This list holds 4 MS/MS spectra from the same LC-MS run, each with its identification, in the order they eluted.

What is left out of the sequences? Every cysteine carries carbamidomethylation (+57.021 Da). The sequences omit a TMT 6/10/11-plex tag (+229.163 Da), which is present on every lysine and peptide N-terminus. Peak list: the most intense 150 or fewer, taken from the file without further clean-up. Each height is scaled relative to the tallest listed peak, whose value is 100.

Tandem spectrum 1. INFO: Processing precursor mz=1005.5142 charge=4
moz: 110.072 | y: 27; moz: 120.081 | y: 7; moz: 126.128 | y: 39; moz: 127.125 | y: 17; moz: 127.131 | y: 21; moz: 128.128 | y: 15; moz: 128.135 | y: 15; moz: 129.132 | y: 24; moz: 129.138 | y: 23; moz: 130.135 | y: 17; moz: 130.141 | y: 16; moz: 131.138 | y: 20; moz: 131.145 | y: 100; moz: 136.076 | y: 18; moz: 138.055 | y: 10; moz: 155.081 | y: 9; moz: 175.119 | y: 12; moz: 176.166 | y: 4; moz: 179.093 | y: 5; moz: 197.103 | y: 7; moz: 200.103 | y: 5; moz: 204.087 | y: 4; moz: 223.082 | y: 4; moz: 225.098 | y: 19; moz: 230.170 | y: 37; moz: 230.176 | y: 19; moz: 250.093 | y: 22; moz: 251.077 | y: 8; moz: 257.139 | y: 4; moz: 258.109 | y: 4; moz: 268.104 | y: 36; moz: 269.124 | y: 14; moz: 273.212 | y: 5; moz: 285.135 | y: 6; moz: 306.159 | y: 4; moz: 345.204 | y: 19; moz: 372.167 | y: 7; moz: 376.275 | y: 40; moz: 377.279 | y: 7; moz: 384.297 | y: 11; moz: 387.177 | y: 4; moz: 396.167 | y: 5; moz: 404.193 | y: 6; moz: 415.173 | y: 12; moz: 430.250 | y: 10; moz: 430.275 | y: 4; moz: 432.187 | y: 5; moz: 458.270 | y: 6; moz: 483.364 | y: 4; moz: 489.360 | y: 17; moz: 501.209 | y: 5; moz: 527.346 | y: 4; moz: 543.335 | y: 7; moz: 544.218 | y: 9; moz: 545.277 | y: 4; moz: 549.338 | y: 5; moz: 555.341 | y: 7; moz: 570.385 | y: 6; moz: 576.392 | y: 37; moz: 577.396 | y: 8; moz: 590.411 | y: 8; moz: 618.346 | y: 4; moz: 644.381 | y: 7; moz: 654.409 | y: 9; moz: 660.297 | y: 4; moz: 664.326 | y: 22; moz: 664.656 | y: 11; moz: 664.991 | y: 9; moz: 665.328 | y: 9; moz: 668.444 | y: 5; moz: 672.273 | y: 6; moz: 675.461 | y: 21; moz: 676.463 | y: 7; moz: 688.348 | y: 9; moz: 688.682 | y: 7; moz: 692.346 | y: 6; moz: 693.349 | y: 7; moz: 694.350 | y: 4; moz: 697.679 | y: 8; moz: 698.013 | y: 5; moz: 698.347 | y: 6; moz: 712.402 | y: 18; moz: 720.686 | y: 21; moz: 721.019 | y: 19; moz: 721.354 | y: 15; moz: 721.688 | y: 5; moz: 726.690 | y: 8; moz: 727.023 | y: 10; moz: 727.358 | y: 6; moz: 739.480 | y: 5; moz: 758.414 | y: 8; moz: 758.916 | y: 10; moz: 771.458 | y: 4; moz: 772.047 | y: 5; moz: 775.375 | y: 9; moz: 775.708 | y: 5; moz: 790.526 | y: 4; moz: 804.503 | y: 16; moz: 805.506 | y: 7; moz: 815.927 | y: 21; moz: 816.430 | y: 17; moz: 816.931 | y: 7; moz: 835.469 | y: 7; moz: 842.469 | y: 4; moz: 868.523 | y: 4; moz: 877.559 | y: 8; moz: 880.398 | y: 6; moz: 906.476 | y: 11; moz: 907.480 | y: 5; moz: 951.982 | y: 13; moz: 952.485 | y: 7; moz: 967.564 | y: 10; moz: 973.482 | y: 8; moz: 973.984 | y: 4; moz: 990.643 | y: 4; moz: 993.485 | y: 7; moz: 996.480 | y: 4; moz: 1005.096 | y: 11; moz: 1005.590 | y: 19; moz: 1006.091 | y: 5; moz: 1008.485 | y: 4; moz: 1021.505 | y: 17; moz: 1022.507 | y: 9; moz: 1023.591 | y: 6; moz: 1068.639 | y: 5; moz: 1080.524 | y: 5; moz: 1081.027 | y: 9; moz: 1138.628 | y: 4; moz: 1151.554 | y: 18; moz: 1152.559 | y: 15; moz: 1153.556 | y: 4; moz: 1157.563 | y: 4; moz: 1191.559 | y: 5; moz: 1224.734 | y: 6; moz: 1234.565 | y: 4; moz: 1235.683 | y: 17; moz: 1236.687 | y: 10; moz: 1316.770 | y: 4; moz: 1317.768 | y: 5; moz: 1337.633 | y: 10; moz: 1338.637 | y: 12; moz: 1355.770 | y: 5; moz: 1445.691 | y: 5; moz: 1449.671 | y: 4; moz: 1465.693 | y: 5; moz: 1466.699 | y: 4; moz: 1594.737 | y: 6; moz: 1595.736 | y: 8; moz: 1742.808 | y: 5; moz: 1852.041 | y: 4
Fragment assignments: 131.145 is reporter ion, 376.275 is y1, 126.128 is reporter ion, 576.392 is y3, 230.170 is tag ion, 110.072 is imm(H), 129.132 is reporter ion, 129.138 is reporter ion, 675.461 is y4, 815.927 is b10++, 127.131 is reporter ion, 131.138 is reporter ion, 136.076 is imm(Y), 127.125 is reporter ion, 1021.505 is b7, 130.135 is reporter ion, 1235.683 is y9, 489.360 is y2, 816.430 is b10++ isotope, 804.503 is y5, 130.141 is reporter ion, 128.128 is reporter ion, 128.135 is reporter ion, 269.124 is internal PGN, 906.476 is b6, 1236.687 is y9 isotope, 430.250 is b2, 727.023 is b16+++ isotope, 758.916 is b9++ isotope, 967.564 is y6, 1081.027 is b16-NH3++, 1022.507 is b7 isotope, 577.396 is y3 isotope, 697.679 is b15+++, 758.414 is b9++, 726.690 is b16+++, 377.279 is y1 isotope, 676.463 is y4 isotope, 816.931 is b10++ 2nd isotope, 543.335 is b3, 120.081 is imm(F), 644.381 is b4, 805.506 is y5 isotope, 698.347 is b15+++ 2nd isotope, 727.358 is b16+++ 2nd isotope, 907.480 is b6 isotope, 1080.524 is b16-H2O++, 698.013 is b15+++ isotope, 273.212 is a1, 432.187 is internal PGNY, 1138.628 is y8, 996.480 is b14++, 660.297 is internal PGNYEV, 618.346 is y9++
What it could be:
1. AEITFDDHKN[Deamidated]GSCGVSYIAQEPGNYEVSIK as its M+2 isotope (high, 90%)

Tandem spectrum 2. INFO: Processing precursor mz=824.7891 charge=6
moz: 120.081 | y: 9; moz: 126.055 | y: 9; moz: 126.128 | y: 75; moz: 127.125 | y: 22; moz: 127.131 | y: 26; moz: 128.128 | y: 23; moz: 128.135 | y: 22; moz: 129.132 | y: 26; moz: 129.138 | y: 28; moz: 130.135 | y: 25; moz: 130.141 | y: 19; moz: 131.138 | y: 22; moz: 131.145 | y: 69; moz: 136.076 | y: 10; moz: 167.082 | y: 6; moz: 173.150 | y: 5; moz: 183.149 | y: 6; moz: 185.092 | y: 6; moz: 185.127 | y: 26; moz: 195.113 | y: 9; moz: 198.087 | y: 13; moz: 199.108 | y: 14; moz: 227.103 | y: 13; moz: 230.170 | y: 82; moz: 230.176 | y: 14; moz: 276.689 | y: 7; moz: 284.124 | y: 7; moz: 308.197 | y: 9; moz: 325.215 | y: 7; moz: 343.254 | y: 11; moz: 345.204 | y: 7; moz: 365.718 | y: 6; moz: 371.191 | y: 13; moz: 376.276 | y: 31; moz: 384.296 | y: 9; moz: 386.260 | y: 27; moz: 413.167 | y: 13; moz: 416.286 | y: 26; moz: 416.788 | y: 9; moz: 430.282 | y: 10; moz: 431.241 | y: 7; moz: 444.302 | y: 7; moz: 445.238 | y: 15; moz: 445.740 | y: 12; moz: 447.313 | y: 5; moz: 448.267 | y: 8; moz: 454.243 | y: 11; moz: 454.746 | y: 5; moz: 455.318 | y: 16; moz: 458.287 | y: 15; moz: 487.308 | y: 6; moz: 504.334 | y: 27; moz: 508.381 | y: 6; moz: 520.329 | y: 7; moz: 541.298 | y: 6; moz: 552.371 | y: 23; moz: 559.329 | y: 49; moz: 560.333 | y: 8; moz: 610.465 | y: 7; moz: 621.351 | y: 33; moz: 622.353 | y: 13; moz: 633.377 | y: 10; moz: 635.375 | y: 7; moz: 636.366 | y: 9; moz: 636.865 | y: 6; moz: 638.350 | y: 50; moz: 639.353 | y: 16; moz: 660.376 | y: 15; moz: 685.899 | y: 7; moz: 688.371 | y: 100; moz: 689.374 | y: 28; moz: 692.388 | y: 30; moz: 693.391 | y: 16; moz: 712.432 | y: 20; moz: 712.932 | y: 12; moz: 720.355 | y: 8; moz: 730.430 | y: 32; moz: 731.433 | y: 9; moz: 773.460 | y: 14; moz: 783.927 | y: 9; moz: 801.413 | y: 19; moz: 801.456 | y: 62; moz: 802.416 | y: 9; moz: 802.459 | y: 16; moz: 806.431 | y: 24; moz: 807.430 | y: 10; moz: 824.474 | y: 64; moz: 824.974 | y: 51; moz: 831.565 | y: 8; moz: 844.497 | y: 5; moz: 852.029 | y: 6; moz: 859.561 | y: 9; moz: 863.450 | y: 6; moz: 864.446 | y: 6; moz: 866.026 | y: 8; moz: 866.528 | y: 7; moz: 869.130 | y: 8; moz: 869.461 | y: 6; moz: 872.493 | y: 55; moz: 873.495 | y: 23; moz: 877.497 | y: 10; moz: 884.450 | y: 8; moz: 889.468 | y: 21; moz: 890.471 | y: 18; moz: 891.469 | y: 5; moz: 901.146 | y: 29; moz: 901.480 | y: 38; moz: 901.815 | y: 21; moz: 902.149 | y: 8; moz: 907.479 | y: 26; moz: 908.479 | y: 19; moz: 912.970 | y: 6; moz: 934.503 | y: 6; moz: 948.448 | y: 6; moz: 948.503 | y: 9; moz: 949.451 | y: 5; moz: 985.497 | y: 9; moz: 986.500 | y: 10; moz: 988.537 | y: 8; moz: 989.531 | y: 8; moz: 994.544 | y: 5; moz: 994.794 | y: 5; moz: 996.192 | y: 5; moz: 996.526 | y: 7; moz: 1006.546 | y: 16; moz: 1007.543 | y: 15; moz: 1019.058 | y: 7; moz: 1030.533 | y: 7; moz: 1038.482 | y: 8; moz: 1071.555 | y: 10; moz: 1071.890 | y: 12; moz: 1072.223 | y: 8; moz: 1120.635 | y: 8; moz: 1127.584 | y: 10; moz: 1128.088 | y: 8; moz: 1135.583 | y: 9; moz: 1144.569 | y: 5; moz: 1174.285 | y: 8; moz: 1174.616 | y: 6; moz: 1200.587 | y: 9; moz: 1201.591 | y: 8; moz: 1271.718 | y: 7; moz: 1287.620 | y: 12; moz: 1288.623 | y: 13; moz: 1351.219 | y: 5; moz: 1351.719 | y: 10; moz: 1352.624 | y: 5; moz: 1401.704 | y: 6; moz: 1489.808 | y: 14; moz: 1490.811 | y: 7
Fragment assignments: 688.371 is b4, 230.170 is tag ion, 126.128 is reporter ion, 131.145 is reporter ion, 801.456 is b5, 872.493 is b6, 559.329 is b3, 901.480 is y19+++ isotope, 730.430 is y4, 376.276 is y1, 901.146 is y19+++, 689.374 is b4 isotope, 129.138 is reporter ion, 504.334 is y2, 127.131 is reporter ion, 129.132 is reporter ion, 130.135 is reporter ion, 873.495 is b6 isotope, 552.371 is internal PPK, 128.128 is reporter ion, 128.135 is reporter ion, 131.138 is reporter ion, 127.125 is reporter ion, 901.815 is y19+++ 2nd isotope, 712.432 is b9++, 130.141 is reporter ion, 802.459 is b5 isotope, 1006.546 is y6, 1007.543 is y6 isotope, 660.376 is a4, 773.460 is a5, 413.167 is internal PEGE, 1071.890 is y24+++ isotope, 712.932 is b9++ isotope, 343.254 is b1, 1071.555 is y24+++, 1351.719 is y19++ isotope, 1127.584 is y15++, 633.377 is y3, 877.497 is y5, 120.081 is imm(F), 859.561 is internal PPKPPL, 308.197 is internal PPL, 1135.583 is y7, 731.433 is y4 isotope, 448.267 is internal PPPR, 866.026 is b12++, 1128.088 is y15++ isotope, 988.537 is y6-H2O, 902.149 is y19+++ 3rd isotope, 560.333 is b3 isotope, 989.531 is y6-H2O isotope, 1072.223 is y24+++ 2nd isotope, 284.124 is internal PEG, 996.526 is y22+++ isotope, 866.528 is b12++ isotope, 444.302 is b2, 1030.533 is y13++, 487.308 is y2-NH3, 365.718 is y4++, 1351.219 is y19++, 996.192 is y22+++, 844.497 is a6
What it could be:
1. LTDELAPPKPPLPEGEVPPPRPPPPEEKDEEFPEQK as its M+1 isotope (very high, 99%)

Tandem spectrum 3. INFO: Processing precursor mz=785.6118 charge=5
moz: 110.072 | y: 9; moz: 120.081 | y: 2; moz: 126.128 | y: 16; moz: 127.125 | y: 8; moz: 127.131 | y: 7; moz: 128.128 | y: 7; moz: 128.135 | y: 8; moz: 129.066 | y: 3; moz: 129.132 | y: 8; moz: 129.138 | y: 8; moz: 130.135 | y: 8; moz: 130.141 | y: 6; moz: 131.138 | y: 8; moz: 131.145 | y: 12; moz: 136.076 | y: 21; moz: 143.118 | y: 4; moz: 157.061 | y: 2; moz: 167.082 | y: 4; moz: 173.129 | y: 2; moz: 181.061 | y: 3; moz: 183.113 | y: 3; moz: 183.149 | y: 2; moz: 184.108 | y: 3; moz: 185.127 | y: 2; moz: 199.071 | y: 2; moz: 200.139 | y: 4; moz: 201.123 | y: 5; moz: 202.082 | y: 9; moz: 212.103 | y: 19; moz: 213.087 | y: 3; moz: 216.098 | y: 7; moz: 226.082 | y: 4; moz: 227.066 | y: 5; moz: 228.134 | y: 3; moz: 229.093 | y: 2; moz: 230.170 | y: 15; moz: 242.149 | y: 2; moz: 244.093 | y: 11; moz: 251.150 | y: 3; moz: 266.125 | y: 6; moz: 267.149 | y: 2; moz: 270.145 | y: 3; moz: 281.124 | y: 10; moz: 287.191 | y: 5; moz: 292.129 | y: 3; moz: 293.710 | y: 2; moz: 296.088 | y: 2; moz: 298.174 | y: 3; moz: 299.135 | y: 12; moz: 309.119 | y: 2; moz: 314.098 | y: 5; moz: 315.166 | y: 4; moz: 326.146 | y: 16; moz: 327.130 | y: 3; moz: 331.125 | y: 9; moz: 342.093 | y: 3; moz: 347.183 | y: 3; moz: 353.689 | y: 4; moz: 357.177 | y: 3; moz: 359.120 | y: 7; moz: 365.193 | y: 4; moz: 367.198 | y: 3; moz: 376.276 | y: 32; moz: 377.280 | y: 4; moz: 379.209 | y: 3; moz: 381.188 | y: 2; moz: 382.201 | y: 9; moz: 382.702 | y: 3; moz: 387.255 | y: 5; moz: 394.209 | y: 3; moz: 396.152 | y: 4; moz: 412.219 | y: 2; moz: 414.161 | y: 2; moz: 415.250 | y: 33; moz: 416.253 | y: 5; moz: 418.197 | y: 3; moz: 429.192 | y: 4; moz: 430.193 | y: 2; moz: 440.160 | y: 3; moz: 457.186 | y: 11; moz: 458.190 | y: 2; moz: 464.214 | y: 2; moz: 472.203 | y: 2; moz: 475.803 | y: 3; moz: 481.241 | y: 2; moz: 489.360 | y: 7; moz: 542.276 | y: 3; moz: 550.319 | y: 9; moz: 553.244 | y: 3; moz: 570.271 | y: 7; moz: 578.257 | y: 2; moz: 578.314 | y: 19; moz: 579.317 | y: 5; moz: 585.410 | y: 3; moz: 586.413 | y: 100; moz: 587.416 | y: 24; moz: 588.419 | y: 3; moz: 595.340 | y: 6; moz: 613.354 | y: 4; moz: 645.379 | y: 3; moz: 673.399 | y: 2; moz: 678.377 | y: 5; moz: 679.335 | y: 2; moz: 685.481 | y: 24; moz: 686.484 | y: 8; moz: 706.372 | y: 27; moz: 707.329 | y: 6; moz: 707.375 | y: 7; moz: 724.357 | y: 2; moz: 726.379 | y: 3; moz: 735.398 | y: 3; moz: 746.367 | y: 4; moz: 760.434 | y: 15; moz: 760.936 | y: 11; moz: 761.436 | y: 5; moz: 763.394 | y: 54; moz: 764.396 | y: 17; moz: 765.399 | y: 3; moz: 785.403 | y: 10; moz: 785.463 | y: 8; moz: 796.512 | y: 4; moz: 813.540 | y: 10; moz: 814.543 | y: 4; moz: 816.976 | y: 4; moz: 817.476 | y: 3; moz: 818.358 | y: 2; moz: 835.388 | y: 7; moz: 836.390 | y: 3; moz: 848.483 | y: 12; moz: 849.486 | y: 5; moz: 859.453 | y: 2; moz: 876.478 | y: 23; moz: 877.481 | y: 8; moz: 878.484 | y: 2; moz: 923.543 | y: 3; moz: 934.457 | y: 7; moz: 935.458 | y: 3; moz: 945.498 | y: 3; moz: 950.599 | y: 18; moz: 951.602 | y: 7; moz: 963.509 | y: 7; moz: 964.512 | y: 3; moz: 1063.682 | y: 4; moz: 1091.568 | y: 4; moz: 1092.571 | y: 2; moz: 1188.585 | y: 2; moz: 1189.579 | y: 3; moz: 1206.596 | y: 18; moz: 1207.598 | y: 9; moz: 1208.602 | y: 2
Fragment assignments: 586.413 is y3, 763.394 is b5, 415.250 is b2, 376.276 is y1, 706.372 is b4, 685.481 is y4, 587.416 is y3 isotope, 876.478 is b6, 136.076 is imm(Y), 212.103 is internal PN, 578.314 is b3, 950.599 is y6, 1206.596 is b9, 764.396 is b5 isotope, 126.128 is reporter ion, 326.146 is internal PNN, 230.170 is tag ion, 760.434 is y11++, 299.135 is internal PNS, 131.145 is reporter ion, 848.483 is a6, 244.093 is internal QD, 760.936 is y11++ isotope, 457.186 is internal PNNM, 813.540 is y5, 281.124 is internal PNS-H2O, 110.072 is imm(H), 331.125 is internal SQD, 1207.598 is b9 isotope, 550.319 is a3, 202.082 is internal NS, 877.481 is b6 isotope, 128.135 is reporter ion, 131.138 is reporter ion, 686.484 is y4 isotope, 130.135 is reporter ion, 129.132 is reporter ion, 127.125 is reporter ion, 129.138 is reporter ion, 963.509 is b7, 128.128 is reporter ion, 489.360 is y2, 216.098 is internal SQ, 127.131 is reporter ion, 359.120 is internal DQD, 707.375 is b4 isotope, 951.602 is y6 isotope, 570.271 is internal PNNMI, 707.329 is internal PNNMIH, 130.141 is reporter ion, 266.125 is internal HQ, 387.255 is a2, 678.377 is a4, 761.436 is y11++ 2nd isotope, 201.123 is internal LS, 416.253 is b2 isotope, 849.486 is a6 isotope, 579.317 is b3 isotope, 287.191 is b1, 814.543 is y5 isotope, 816.976 is y12++, 1063.682 is y7, 365.193 is internal HQV, 200.139 is internal NL-CO, 377.280 is y1 isotope, 746.367 is b5-NH3, 315.166 is internal NSL, 1091.568 is b8, 796.512 is y5-NH3, 228.134 is internal NL, 964.512 is b7 isotope, 765.399 is b5 2nd isotope, 588.419 is y3 2nd isotope, 184.108 is internal PN-CO, 183.113 is internal LS-H2O, 945.498 is b7-H2O, 817.476 is y12++ isotope, 475.803 is y6++, 292.129 is internal QY, 213.087 is internal DP, 251.150 is internal IH, 1189.579 is b9-NH3, 357.177 is internal LDQ, 379.209 is internal IHQ, 735.398 is a5, 327.130 is internal DPN, 1208.602 is b9 2nd isotope, 458.190 is internal PNNM isotope, 414.161 is internal DPNS, 430.193 is internal SNLD, 173.129 is internal LS-CO, 412.219 is internal PNSL, 1188.585 is b9-H2O, 472.203 is internal LDQD, 1092.571 is b8 isotope, 293.710 is y3++, 859.453 is b6-NH3, 229.093 is internal NN, 878.484 is b6 2nd isotope
What it could be:
1. GQYQGLSQDPNSLSNLDQDLPNNMIHQVPIK as its M+2 isotope (very high, 98%)

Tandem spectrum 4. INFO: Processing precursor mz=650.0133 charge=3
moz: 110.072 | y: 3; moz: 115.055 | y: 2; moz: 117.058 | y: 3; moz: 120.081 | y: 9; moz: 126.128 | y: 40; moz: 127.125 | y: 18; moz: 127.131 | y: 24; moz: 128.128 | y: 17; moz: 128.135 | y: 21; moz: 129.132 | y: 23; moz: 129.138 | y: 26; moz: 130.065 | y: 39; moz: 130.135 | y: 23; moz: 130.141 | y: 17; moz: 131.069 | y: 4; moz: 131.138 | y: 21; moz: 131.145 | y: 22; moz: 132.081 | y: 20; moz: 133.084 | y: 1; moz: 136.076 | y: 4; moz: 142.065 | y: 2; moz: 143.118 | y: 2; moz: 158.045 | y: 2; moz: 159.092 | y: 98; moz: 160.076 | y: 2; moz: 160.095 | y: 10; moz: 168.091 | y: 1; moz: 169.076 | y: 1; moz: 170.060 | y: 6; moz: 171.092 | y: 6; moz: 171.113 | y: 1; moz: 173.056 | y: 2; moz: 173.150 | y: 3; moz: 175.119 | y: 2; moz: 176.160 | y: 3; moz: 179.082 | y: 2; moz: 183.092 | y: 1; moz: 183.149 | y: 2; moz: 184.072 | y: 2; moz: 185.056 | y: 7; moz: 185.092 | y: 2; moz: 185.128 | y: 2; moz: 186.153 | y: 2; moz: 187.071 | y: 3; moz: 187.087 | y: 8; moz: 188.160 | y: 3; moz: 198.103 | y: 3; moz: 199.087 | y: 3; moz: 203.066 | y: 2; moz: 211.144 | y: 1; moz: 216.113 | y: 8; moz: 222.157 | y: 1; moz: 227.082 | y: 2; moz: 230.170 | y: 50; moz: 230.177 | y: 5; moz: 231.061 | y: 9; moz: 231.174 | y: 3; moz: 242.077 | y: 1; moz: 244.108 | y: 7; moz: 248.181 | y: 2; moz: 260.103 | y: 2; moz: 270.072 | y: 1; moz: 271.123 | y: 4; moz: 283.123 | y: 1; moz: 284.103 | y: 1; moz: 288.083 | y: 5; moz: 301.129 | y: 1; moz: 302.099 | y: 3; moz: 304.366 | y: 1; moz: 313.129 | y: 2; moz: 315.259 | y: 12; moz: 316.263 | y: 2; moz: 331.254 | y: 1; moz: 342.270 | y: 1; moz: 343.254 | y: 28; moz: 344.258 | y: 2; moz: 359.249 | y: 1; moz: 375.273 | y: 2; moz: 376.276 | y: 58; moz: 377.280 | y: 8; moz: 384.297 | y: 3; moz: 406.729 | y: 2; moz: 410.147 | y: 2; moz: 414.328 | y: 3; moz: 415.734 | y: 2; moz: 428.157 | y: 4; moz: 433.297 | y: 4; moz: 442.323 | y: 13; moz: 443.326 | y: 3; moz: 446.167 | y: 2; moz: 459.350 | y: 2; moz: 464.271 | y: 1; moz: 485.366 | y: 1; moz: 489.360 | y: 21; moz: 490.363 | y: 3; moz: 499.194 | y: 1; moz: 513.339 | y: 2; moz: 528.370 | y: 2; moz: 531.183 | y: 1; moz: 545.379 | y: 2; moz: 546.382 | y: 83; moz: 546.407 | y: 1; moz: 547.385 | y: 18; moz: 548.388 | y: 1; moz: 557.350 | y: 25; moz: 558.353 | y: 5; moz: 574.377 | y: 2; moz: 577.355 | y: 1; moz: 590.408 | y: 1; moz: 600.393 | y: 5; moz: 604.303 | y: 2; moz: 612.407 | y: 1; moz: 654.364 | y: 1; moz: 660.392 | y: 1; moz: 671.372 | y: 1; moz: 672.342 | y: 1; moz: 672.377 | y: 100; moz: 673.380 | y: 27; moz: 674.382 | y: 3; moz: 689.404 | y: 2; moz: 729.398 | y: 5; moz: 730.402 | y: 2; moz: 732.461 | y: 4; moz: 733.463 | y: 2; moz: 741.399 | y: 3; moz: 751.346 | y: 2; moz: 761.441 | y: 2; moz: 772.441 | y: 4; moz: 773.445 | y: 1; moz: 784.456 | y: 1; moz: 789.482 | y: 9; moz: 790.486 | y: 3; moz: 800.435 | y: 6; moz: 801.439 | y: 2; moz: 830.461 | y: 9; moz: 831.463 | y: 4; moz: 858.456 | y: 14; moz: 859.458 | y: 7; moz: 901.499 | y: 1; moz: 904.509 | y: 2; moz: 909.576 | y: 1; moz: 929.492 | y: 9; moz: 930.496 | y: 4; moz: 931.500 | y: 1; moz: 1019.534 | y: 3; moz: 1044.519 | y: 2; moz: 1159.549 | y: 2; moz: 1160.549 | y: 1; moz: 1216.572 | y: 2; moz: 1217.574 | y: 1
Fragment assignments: 672.377 is b4, 159.092 is imm(W), 546.382 is y3, 376.276 is y1, 230.170 is tag ion, 126.128 is reporter ion, 343.254 is b1, 673.380 is b4 isotope, 129.138 is reporter ion, 557.350 is b3, 127.131 is reporter ion, 129.132 is reporter ion, 130.135 is reporter ion, 131.145 is reporter ion, 128.135 is reporter ion, 131.138 is reporter ion, 489.360 is y2, 127.125 is reporter ion, 547.385 is y3 isotope, 130.141 is reporter ion, 128.128 is reporter ion, 858.456 is b5, 442.323 is b2, 315.259 is a1, 160.095 is imm(W) isotope, 830.461 is a5, 929.492 is b6, 231.061 is internal DD, 789.482 is y5, 216.113 is internal GW-CO, 377.280 is y1 isotope, 859.458 is b5 isotope, 244.108 is internal GW, 288.083 is internal N[Deamidated]DG, 558.353 is b3 isotope, 831.463 is a5 isotope, 732.461 is y4, 930.496 is b6 isotope, 490.363 is y2 isotope, 231.174 is tag ion isotope, 674.382 is b4 2nd isotope, 302.099 is internal AN[Deamidated]D, 1019.534 is y7, 187.071 is internal AN[Deamidated], 790.486 is y5 isotope, 443.326 is b2 isotope, 414.328 is a2, 173.056 is internal DG, 344.258 is b1 isotope, 1216.572 is b9, 904.509 is y6, 528.370 is y3-H2O, 143.118 is internal GL-CO, 203.066 is internal DD-CO, 733.463 is y4 isotope, 316.263 is a1 isotope, 1159.549 is b8, 1044.519 is b7, 301.129 is internal GWG, 359.249 is y1-NH3, 654.364 is b4-H2O, 1160.549 is b8 isotope, 901.499 is a6, 548.388 is y3 2nd isotope, 1217.574 is b9 isotope, 171.113 is internal GL, 931.500 is b6 2nd isotope
What it could be:
1. IVDDWAN[Deamidated]DGWGLK (very high, 99%)

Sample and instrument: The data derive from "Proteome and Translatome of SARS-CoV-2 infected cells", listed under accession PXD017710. The sample is from Homo sapiens. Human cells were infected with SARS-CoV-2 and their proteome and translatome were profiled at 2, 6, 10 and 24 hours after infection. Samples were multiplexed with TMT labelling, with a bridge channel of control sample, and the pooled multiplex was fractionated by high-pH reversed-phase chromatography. The sample: run type: fraction series; material: cells; fraction: 4. Enzyme used for proteolysis: trypsin. Instrument and fragmentation method: Q Exactive HF, HCD.